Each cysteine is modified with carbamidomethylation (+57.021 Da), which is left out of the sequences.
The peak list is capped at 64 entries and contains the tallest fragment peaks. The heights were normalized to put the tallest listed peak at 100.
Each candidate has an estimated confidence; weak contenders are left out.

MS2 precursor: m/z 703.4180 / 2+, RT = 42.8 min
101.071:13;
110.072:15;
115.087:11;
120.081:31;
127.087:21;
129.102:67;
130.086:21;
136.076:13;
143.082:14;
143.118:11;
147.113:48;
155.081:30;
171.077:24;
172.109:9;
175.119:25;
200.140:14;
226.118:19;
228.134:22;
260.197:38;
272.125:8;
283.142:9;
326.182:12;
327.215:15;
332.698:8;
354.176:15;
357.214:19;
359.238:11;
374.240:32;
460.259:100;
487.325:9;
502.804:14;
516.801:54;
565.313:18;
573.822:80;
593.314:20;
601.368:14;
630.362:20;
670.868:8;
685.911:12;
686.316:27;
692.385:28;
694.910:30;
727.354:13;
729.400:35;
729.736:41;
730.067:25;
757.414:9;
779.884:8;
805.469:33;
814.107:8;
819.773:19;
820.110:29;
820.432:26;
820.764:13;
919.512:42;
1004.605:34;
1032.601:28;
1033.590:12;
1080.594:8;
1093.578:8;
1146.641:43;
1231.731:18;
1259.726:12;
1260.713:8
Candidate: GIRHEVININLK (confidence 99%)
Mods: none
Elemental formula: C62H108N20O17
Monoisotopic mass: 1404.8201 Da
Intensity explained: 60%
Bond coverage: 8 of 11
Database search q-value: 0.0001
Protein match: Glutathione S-transferase omega-1 (GSTO1, P78417)
Species: Homo sapiens
Precursor neutral mass: 1404.821 Da
Peaks accounted for:
101.071:13 ?;
110.072:15 Imm-H;
115.087:11 ?;
120.081:31 ?;
127.087:21 ?;
129.102:67 y1-18;
130.086:21 y1-17;
136.076:13 ?;
143.082:14 ?;
143.118:11 a2;
147.113:48 y1;
155.081:30 ?;
171.077:24 ?;
172.109:9 ?;
175.119:25 ?;
200.140:14 internal-IN-28;
226.118:19 ?;
228.134:22 internal-IN;
260.197:38 y2;
272.125:8 ?;
283.142:9 ?;
326.182:12 ?;
327.215:15 b3;
332.698:8 ?;
354.176:15 ?;
357.214:19 y3-17;
359.238:11 ?;
374.240:32 y3;
460.259:100 b8^2;
487.325:9 y4;
502.804:14 ?;
516.801:54 b9^2;
565.313:18 b10-17^2;
573.822:80 b10^2;
593.314:20 b5;
601.368:14 y5;
630.362:20 b11^2;
670.868:8 ?;
685.911:12 ?;
686.316:27 ?;
692.385:28 b6;
694.910:30 p-17^2;
727.354:13 ?;
729.400:35 ?;
729.736:41 ?;
730.067:25 ?;
757.414:9 ?;
779.884:8 ?;
805.469:33 b7;
814.107:8 ?;
819.773:19 ?;
820.110:29 ?;
820.432:26 ?;
820.764:13 ?;
919.512:42 b8;
1004.605:34 a9;
1032.601:28 b9;
1033.590:12 ?;
1080.594:8 ?;
1093.578:8 ?;
1146.641:43 b10;
1231.731:18 a11;
1259.726:12 b11;
1260.713:8 ?

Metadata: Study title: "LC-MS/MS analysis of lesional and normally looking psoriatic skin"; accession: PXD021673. The specimen is from Homo sapiens. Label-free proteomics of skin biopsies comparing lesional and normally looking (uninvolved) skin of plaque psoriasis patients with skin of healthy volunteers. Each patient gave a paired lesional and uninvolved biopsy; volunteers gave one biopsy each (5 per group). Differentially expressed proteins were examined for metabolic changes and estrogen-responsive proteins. Conditions of this sample: material: healthy skin; clinical group: healthy volunteer. For digestion, trypsin was used. Precursors were fragmented using HCD; instrument: Q Exactive.